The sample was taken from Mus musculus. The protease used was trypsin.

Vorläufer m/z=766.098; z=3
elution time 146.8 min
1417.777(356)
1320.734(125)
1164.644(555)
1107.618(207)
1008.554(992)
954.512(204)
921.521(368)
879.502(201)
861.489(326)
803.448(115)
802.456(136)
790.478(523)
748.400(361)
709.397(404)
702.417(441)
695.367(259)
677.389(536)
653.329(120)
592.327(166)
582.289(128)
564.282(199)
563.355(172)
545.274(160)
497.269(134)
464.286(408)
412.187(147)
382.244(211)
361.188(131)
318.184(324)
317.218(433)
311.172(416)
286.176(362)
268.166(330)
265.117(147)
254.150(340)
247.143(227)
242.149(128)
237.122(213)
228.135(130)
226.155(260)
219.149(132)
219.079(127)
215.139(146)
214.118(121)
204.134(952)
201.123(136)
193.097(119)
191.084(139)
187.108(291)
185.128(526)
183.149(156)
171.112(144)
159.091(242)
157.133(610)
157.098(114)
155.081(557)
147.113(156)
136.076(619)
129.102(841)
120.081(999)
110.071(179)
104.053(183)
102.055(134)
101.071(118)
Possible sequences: not identified
Precursor neutral mass: 2295.272 Da